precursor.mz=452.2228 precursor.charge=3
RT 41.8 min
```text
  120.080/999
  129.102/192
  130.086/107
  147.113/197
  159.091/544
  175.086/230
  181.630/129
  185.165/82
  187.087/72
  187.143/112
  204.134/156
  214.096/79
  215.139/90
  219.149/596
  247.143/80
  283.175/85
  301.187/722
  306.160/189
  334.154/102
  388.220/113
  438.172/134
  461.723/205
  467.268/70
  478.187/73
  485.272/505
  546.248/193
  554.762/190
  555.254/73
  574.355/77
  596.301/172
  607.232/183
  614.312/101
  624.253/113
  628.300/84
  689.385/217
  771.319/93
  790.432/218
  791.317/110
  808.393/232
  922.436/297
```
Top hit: VFWNGHEPSPGK (confident)
Mods: none; Chemical formula: C63H87N17O17; Explained intensity: 75%; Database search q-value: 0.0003; Specificity: one end was not made by the enzyme; Order not shown by the fragments: G5-H6
Peak identities:
120.080 imm F
129.102 y1-H2O
130.086 y1-NH3
147.113 y1
159.091 imm W
204.134 y2
219.149 a2
247.143 b2
283.175 y3-H2O
301.187 y3
306.160 int. FW-CO
334.154 int. FW
388.220 y4
438.172 int. NGHE
461.723 y9 2+
485.272 y5
546.248 y10-NH3 2+
554.762 y10 2+
596.301 y6-H2O
614.312 y6
628.300 y11 2+
808.393 y8
922.436 y9

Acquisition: The sample analysed here came from Arabidopsis thaliana. Experimental condition: genotype: DCS2 overexpression (YFP tag); treatment: immunoprecipitation bait DCS2 (YFP tag). Digestion protease: trypsin. These are HCD spectra acquired on Orbitrap Fusion.